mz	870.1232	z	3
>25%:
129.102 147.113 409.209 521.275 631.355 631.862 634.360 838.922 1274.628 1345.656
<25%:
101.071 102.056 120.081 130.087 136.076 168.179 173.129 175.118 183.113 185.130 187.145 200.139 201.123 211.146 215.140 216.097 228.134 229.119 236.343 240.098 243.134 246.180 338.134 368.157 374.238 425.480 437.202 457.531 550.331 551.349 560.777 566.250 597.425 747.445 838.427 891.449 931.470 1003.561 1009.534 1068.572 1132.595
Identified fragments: 1274.628 [b12-H2O], 521.275 [y4], 1345.656 [b13-H2O], 147.113 [y1], 634.360 [y5], 409.209 [a4], 129.102 [y1-H2O], 101.071 [Imm-Q], 201.123 [internal EV-CO], 130.087 [y1-NH3], 747.445 [y6], 931.470 [b17(2+)], 1132.595 [y9], 437.202 [b4], 243.134 [internal IE], 338.134 [b3], 566.250 [b5], 211.146 [internal PI], 1003.561 [y8], 374.238 [y3], 228.134 [internal QV], 560.777 [b10(2+)], 246.180 [y2], 229.119 [internal EV], 215.140 [internal IE-CO], 200.139 [internal QV-CO], 185.130 [internal AL], 102.056 [Imm-E]
Best candidate: [Gln->pyro-Glu]-QPEVESKPIEATALEQQLLM[Oxidation]QVK
How sure: very strong, 99%
Intensity explained: 68%
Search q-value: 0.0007
From protein: 4E-interacting protein (Tb09.211.2380, Q38DR9)
Position in protein: 348-370
Species: Trypanosoma brucei
Neutral mass: 2607.348 Da

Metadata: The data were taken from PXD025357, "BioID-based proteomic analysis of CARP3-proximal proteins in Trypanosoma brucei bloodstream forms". Species sampled: Trypanosoma brucei. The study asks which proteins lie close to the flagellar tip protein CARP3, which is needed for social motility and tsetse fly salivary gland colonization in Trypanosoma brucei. The protein sample was treated with trypsin for digestion. The mass spectrometer used for acquisition was Q Exactive. Where isotope peaks gave a fragment's charge, it was converted to its singly charged m/z.